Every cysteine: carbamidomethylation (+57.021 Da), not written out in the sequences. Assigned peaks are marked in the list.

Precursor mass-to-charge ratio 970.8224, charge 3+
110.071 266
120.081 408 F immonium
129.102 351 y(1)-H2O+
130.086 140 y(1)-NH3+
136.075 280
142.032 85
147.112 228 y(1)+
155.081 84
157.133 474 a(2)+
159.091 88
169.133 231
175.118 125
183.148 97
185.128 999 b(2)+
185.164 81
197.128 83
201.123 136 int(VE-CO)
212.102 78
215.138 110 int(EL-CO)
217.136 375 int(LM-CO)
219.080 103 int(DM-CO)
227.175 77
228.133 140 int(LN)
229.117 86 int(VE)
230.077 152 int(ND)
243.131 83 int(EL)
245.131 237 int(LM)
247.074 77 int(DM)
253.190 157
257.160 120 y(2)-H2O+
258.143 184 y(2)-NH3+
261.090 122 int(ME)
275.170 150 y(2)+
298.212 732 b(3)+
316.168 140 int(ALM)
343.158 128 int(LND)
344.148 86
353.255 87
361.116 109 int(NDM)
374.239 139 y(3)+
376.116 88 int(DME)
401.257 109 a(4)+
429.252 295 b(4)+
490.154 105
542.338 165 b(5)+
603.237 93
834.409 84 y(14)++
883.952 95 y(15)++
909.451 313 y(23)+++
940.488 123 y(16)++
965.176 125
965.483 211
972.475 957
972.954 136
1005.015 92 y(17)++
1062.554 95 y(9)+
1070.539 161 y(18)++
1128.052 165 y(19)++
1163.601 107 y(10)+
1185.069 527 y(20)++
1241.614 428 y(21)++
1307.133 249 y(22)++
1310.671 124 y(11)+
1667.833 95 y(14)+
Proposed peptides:
1) LALMLNDMELVEDIFTSCKDVVVQK | near certain
Elemental formula: C127H212N30O41S3
Precursor mass error: -4.6 ppm
Cleavages seen: 16 of 24
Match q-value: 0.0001
From protein: 26S proteasome non-ATPase regulatory subunit 2 (PSMD2, Q13200)
Location: 268-292
Organism: Homo sapiens

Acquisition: Derived from Homo sapiens. Protease for the digest: trypsin. The peptide ions were fragmented by HCD; the mass spectrometer was Q Exactive.